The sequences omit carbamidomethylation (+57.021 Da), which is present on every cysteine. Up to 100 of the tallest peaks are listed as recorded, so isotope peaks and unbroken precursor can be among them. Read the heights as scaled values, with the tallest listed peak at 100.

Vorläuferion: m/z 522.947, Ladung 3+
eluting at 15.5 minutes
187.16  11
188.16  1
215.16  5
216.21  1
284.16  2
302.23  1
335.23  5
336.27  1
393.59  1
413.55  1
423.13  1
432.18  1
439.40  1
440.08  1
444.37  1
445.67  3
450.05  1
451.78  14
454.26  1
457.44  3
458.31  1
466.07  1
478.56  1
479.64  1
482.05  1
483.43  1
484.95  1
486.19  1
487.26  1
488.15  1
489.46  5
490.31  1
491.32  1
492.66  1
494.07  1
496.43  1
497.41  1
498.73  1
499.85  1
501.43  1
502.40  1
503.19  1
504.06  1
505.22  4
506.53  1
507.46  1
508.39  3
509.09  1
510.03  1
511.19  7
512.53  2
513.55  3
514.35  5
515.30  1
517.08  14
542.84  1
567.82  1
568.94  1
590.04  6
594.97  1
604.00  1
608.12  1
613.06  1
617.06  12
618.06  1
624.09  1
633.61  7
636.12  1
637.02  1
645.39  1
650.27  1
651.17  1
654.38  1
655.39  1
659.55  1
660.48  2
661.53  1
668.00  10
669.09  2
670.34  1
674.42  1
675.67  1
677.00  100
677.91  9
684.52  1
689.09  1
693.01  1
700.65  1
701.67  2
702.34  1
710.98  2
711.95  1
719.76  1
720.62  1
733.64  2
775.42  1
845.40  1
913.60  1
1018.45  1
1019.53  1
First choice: TLSSHQPRPLDSTK
Reliability: near certain, 99%
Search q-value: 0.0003; Order not fixed by the main ion series: H5-Q6, P7-D11, S12-T13
Peak annotations: 187.16 a2; 215.16 b2; 335.23 y3; 451.78 y12^3; 457.44 y8^2; 489.46 y13^3; 508.39 b5-H2O; 512.53 y9-H2O^2; 517.08 parent-H2O^3; 590.04 y10^2; 617.06 b11^2; 633.61 y11^2; 668.00 y12-H2O^2; 677.00 y12^2; 710.98 b13^2

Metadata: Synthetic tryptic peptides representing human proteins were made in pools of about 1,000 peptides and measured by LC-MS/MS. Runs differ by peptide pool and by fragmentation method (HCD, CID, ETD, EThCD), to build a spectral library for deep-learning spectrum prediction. Experimental condition: run type: standard; material: synthetic tryptic peptide pool. Measured on Orbitrap Fusion ETD (CID). MS2 resolution: low (0.5 m/z tolerance). The sample consists of synthetic peptides.